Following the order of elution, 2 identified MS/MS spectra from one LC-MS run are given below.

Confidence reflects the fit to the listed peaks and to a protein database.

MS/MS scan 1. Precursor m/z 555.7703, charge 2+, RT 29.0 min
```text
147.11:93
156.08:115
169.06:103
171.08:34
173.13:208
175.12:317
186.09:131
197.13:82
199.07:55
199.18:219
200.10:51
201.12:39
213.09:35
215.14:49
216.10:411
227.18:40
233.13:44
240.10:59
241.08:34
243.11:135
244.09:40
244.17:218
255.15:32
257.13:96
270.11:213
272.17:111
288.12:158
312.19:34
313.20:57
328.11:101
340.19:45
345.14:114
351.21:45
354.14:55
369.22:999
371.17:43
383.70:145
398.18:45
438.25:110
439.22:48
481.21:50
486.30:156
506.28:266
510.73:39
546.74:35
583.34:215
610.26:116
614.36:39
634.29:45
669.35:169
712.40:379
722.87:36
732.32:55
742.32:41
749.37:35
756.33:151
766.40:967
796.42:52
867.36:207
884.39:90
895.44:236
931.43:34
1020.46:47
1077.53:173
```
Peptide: TNEPYHPPR (confidence 99%)
Matched intensity: 49%; Backbone bonds with an ion: 7 of 8; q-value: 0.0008; Measured neutral mass: 1109.526 Da
Peak annotations:
mz,ion
175.12,y1
199.07,b2-17
216.10,b2
244.09,internal NE
255.15,y2-17
272.17,y2
328.11,b3-17
345.14,b3
351.21,y3-18
369.22,y3
383.70,y6^2+
398.18,internal PYH
439.22,y7-18^2+
506.28,y4
669.35,y5
742.32,b6
749.37,y6-17
766.40,y6
895.44,y7

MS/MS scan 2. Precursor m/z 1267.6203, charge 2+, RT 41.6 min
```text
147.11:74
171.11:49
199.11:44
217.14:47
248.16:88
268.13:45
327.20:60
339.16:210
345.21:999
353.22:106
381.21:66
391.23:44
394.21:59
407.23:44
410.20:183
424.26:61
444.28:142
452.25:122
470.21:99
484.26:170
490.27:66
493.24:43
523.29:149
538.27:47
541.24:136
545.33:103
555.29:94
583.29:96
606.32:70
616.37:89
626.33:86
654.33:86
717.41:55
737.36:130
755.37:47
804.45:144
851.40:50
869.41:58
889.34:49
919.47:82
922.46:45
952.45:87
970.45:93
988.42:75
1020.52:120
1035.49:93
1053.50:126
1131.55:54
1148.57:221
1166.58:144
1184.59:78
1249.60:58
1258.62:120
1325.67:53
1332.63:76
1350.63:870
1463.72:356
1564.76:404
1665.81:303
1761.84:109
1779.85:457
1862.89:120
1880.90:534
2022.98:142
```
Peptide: MLD(-h2o)GLAATNTTISDQTDSTATVPTK (confidence 85%)
Matched intensity: 80%; Backbone bonds with an ion: 19 of 24; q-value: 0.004; Measured neutral mass: 2533.226 Da
Peak annotations:
mz,ion
147.11,y1
171.11,internal GL
199.11,internal PT
217.14,a2
248.16,y2
268.13,internal LD(-h2o)G
327.20,y3-18
339.16,internal D(-h2o)GLA
345.21,y3
381.21,internal LD(-h2o)GL
444.28,y4
545.33,y5
555.29,a6
583.29,b6
616.37,y6
626.33,a7
654.33,b7
717.41,y7
737.36,b8-18
755.37,b8
804.45,y8
851.40,b9-18
869.41,b9
919.47,y9
952.45,b10-18
1020.52,y10
1053.50,b11-18
1131.55,y11-17
1148.57,y11
1166.58,b12-18
1184.59,b12
1258.62,p-18^2+
1332.63,y13-18
1350.63,y13
1463.72,y14
1564.76,y15
1665.81,y16
1761.84,y17-18
1779.85,y17
1862.89,y18-18
1880.90,y18
2022.98,y20

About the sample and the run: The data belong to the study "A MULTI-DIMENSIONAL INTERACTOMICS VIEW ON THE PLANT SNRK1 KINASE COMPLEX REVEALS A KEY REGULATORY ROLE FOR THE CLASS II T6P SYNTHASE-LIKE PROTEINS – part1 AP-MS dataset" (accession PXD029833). The sample originates from Arabidopsis thaliana. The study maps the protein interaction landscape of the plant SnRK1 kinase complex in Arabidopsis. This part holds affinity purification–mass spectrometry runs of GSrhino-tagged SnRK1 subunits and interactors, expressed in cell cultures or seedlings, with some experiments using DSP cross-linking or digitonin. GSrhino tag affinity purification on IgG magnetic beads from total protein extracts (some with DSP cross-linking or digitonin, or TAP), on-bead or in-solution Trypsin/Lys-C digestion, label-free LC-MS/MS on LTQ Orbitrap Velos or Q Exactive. Protein cleavage by trypsin.